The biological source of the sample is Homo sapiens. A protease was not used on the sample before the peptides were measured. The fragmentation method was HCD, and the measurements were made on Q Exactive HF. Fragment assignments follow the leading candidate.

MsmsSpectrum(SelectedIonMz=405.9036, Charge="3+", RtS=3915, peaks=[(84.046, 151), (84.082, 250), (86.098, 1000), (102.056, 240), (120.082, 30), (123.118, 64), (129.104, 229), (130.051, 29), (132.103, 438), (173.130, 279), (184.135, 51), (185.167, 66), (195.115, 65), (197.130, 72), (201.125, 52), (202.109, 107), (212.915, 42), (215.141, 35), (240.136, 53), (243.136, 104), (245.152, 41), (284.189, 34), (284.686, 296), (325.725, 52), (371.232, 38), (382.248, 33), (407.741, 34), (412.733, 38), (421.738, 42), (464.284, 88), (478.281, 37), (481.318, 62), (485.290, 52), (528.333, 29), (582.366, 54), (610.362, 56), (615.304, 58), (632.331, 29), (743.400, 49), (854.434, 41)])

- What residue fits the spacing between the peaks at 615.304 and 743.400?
  The step is 128.096; lysine (K) has residue mass 128.095 and matches it.

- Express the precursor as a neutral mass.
  Mass (neutral) 1214.689 Da, computed as (m/z − 1.00728) × 3.

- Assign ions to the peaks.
  132.103 -> y1 | 371.232 -> b3 | 615.304 -> b5 | 743.400 -> b6 | 421.738 -> b7^2 | 478.281 -> b8^2 | 243.136 -> y2-H2O | 240.136 -> b2-H2O | 412.733 -> b7-H2O^2 | 84.046 -> imm(E-H2O) | 84.082 -> imm(K-NH3) | 86.098 -> imm(L/I) | 102.056 -> imm(E)

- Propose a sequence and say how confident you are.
  KELEDKVIEL (high, 99%)

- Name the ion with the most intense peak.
  Ion imm(L/I) is the peak at m/z 86.098: the immonium ion of leucine or isoleucine.

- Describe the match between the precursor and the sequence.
  Compared with the calculated m/z (405.8992), the error amounts to +10.8 ppm.